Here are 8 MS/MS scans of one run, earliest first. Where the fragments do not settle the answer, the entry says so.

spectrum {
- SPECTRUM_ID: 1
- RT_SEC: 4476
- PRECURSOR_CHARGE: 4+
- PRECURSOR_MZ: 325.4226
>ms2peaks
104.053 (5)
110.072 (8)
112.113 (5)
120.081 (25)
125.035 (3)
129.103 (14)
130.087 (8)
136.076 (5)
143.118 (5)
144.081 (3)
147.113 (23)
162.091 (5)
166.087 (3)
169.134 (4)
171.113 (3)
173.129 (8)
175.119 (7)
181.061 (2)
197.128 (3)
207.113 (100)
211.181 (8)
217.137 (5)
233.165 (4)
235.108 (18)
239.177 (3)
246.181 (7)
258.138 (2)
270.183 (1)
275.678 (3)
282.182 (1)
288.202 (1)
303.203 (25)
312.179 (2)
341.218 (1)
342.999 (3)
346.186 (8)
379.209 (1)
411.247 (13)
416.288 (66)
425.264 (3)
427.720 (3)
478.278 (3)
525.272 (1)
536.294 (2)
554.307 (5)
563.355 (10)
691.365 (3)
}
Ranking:
1. SLMLYHEHLR: 0.90
Share of listed intensity explained: 13%
Cleavage: one end was not made by the enzyme
Assigned peaks:
ion	m/z
y1	175.119
y2	288.202
y3	425.264
y4	554.307
y5	691.365
y5++	346.186
y6++	427.720
y4-H2O	536.294
a2	173.129
M immonium	104.053
H immonium	110.072
Y immonium	136.076

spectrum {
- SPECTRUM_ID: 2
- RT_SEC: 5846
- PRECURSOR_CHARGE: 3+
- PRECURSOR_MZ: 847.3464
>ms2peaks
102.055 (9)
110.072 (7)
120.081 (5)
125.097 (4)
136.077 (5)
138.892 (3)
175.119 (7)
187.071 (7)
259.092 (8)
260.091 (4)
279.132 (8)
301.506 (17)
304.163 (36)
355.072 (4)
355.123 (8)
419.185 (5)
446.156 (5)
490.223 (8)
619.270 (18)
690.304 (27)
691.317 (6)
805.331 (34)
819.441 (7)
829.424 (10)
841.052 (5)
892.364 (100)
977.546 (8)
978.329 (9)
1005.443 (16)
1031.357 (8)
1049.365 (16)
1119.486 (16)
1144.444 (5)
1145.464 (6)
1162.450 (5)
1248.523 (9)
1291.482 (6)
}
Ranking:
1. DGSGESENSDAIEENLSDAEADER picked at isotope +1: 0.99
Share of listed intensity explained: 78%
Assigned peaks:
ion	m/z
y1	175.119
y2	304.163
y3	419.185
y4	490.223
y5	619.270
y6	690.304
y7	805.331
y8	892.364
y9	1005.443
y10	1119.486
y11	1248.523
b3	260.091
b5	446.156
b10	978.329
b11	1049.365
b12	1162.450
b13	1291.482
b11-H2O	1031.357
b12-H2O	1144.444
internal GE	187.071
internal EE	259.092
E immonium	102.055

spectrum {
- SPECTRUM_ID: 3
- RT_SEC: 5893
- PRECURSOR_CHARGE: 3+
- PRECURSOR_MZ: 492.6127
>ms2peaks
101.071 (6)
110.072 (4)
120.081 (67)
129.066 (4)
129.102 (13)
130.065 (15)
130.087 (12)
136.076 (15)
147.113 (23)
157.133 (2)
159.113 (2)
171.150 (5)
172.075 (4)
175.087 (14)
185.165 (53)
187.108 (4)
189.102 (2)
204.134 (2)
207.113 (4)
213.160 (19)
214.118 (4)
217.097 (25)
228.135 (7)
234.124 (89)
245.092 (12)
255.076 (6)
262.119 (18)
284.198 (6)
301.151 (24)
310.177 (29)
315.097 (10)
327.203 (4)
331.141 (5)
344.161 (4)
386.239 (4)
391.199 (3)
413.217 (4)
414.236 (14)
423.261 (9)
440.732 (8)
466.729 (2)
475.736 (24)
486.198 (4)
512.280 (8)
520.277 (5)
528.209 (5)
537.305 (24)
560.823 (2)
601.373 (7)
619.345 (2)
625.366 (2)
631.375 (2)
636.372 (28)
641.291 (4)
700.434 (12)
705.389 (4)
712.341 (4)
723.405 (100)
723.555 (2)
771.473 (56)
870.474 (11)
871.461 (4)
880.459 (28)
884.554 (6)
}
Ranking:
1. AGQVFTQLK(cam)LEGK: 0.35
Assigned peaks:
ion	m/z
y1	147.113
y2	204.134
y5	631.375
y9++	560.823
b2	129.066
y1-H2O	129.102
y1-NH3	130.087
y2-NH3	187.108
a2	101.071
F immonium	120.081

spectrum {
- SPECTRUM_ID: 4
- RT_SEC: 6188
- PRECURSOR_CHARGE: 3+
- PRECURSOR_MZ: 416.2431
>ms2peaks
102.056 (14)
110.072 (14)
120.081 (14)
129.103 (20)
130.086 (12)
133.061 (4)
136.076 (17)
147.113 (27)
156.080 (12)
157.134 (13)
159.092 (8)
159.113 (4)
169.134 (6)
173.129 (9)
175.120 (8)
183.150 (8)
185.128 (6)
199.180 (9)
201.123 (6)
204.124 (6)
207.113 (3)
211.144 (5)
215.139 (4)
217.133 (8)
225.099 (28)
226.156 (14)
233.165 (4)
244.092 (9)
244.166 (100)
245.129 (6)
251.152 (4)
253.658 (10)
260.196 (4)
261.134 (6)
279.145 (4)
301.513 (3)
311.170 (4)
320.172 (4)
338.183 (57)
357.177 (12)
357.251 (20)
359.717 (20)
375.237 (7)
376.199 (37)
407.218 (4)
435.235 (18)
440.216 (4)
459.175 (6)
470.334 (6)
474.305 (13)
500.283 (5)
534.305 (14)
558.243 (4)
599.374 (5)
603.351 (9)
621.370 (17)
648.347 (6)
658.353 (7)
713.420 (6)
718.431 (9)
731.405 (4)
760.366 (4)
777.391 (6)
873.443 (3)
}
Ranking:
1. SHIPVNELIPK: 0.99
Share of listed intensity explained: 57%
Cleavage: one end was not made by the enzyme
Assigned peaks:
ion	m/z
y1	147.113
y2	244.166
y3	357.251
y4	470.334
y5	599.374
y6	713.420
b2	225.099
b3	338.183
b4	435.235
b5	534.305
b6	648.347
b7	777.391
y1-H2O	129.103
y1-NH3	130.086
y2-H2O	226.156
b3-H2O	320.172
b7-NH3	760.366
b8-NH3	873.443
internal IP-CO	183.150
internal IP	211.144
internal NE	244.092
internal HI	251.152
internal PVN	311.170
internal NEL	357.177
internal PVNE	440.216
E immonium	102.056
H immonium	110.072

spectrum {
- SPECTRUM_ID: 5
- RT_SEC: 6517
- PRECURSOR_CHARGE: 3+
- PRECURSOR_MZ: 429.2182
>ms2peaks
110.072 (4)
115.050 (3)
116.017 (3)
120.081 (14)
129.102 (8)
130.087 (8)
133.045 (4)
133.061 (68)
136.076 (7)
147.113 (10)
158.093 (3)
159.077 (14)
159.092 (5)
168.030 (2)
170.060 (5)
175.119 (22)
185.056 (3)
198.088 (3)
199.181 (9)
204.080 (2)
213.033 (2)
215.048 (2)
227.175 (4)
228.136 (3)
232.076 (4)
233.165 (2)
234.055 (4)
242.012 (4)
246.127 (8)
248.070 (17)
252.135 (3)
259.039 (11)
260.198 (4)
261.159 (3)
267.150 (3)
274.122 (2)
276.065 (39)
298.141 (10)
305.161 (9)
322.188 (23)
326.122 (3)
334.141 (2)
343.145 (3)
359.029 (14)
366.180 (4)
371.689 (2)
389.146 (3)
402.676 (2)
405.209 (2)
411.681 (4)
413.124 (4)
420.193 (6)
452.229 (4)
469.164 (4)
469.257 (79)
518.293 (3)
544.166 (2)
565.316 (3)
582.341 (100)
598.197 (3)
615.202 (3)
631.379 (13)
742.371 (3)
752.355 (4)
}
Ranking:
1. C(cam)HDMAALNILK: 0.55
Assigned peaks:
ion	m/z
y1	147.113
y2	260.198
b3	413.124
b4	544.166
b5	615.202
y1-H2O	129.102
y1-NH3	130.087
a1	133.045
H immonium	110.072

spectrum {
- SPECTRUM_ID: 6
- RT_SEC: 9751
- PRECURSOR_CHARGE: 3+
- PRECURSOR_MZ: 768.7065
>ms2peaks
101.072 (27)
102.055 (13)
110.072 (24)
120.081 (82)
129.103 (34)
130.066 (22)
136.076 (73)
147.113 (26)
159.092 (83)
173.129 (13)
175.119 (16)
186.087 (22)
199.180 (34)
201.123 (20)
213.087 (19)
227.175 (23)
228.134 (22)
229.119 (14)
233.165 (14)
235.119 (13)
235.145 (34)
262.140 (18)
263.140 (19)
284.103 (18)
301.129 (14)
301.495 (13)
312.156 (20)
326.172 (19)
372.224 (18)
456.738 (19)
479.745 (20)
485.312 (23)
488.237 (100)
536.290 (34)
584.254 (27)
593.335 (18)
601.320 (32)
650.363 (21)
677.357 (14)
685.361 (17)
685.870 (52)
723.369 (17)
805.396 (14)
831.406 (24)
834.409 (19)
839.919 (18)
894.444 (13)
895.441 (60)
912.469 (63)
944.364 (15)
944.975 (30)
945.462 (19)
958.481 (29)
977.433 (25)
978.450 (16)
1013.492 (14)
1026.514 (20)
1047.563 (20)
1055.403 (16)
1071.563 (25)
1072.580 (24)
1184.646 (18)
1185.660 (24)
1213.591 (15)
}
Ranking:
1. VYENDDQLLWNPDVLPEDK picked at isotope +2: 0.90
Share of listed intensity explained: 38%
Assigned peaks:
ion	m/z
y1	147.113
y2	262.140
y4	488.237
y5	601.320
y8	912.469
y8++	456.738
y9	1026.514
b2	263.140
y1-H2O	129.103
y8-NH3	895.441
a2	235.145
internal PDV	312.156
Q immonium	101.072
E immonium	102.055
Y immonium	136.076
W immonium	159.092

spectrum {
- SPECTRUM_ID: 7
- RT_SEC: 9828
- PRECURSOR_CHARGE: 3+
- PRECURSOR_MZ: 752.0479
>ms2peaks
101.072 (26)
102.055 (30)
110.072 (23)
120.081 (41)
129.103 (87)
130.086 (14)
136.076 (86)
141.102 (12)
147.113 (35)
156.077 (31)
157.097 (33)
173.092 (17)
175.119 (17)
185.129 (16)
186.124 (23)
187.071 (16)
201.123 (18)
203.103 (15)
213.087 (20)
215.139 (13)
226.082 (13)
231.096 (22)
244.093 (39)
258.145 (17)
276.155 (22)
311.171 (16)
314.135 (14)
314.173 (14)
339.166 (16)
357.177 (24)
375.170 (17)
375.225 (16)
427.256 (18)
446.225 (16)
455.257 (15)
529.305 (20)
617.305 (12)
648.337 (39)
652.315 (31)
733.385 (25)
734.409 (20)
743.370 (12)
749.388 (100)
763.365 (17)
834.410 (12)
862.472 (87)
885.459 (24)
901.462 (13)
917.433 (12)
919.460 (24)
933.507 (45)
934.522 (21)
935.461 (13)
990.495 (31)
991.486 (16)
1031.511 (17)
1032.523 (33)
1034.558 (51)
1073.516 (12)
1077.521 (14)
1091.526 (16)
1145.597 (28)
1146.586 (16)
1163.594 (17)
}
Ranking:
1. GVYEK(cam)VGEATETALTC(cam)LVEK: 0.60
2. GVYE(cam)KVGEATETALTC(cam)LVEK: 0.05
3. GVYEKVGE(cam)ATETALTC(cam)LVEK: 0.05
Assigned peaks for the first candidate:
ion	m/z
y1	147.113
y2	276.155
y3	375.225
y5	648.337
y6	749.388
y7	862.472
y8	933.507
y9	1034.558
y10	1163.594
b2	157.097
b6	733.385
b8	919.460
b9	990.495
b10	1091.526
y1-NH3	130.086
y2-H2O	258.145
y10-H2O	1145.597
y10-NH3	1146.586
b10-H2O	1073.516
b12-H2O++	652.315
a2	129.103
internal AT	173.092
internal AL	185.129
internal GE	187.071
internal TE-CO	203.103
internal TE-H2O	213.087
internal LT	215.139
internal TE	231.096
internal VGEA	357.177
internal LTC(cam)	375.170
E immonium	102.055
Y immonium	136.076

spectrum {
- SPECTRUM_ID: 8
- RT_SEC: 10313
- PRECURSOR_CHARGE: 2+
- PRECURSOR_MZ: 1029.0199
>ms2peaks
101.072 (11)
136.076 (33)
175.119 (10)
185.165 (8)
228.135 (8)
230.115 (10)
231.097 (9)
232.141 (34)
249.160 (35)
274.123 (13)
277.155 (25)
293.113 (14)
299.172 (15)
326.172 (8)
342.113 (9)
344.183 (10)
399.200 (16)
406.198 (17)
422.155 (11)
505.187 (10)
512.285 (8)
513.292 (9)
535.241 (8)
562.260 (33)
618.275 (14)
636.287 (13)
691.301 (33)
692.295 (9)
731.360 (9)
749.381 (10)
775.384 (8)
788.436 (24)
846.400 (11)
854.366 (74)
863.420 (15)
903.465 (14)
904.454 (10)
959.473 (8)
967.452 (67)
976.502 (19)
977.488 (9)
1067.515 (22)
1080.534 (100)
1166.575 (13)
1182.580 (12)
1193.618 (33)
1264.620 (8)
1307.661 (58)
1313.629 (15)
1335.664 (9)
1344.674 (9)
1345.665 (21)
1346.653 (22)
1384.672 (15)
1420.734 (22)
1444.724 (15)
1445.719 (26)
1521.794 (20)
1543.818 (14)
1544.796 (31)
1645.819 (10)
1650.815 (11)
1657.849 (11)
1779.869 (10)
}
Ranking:
1. IYEETLNILLYESQDGR picked at isotope +1: 0.99
Share of listed intensity explained: 62%
Assigned peaks:
ion	m/z
y1	175.119
y2	232.141
y5	562.260
y6	691.301
y7	854.366
y8	967.452
y9	1080.534
y10	1193.618
y11	1307.661
y12	1420.734
y13	1521.794
y15	1779.869
b2	277.155
b3	406.198
b4	535.241
b5	636.287
b7	863.420
b8	976.502
b5-H2O	618.275
b6-H2O	731.360
b8-NH3	959.473
a2	249.160
internal LN	228.135
internal ET	231.097
internal YE	293.113
internal ETL-H2O	326.172
internal ETL	344.183
internal YEE	422.155
Q immonium	101.072
Y immonium	136.076

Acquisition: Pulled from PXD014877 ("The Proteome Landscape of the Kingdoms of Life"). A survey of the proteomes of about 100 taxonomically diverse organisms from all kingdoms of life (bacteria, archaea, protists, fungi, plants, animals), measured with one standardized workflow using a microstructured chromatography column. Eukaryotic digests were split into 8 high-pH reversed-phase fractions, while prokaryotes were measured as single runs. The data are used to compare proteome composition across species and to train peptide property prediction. Sample details: organism: Gallus gallus; fraction: high-pH fraction 7. Digestion was done with trypsin. The fragmentation method was HCD, and the measurements were made on Q Exactive.